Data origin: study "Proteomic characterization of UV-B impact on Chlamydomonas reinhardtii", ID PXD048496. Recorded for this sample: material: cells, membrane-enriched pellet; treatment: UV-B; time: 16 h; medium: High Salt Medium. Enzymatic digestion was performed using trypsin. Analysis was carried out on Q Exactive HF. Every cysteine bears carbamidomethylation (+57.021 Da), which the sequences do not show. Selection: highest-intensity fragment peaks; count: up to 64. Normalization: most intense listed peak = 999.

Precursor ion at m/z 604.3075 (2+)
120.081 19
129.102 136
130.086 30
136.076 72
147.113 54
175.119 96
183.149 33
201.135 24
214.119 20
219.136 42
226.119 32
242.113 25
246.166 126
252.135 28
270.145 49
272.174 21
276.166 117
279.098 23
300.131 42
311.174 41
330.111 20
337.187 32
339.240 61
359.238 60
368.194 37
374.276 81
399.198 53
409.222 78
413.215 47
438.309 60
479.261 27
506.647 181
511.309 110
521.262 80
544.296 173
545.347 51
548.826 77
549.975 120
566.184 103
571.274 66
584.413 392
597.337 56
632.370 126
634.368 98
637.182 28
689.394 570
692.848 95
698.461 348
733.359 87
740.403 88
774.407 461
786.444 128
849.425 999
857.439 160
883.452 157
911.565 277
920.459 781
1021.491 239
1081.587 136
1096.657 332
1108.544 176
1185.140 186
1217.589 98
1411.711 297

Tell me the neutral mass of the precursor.
1206.600 Da, i.e. (m/z − 1.00728) × 2.

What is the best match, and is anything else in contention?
{"VSTACGSSVLAR": 0.99}

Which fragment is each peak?
175.119 = y1 +R, 359.238 = y3 +LA, 545.347 = y5 +SV, 632.370 = y6 +S, 689.394 = y7 +G, 849.425 = y8 +C, 920.459 = y9 +A, 1021.491 = y10 +T, 1108.544 = y11 +S, 270.145 = b3-H2O

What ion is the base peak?
The identity of the m/z 849.425 peak is y8: the last 8 residues (CGSSVLAR), charge 1+.

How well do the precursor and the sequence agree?
Calc. m/z 604.3086, error -1.8 ppm.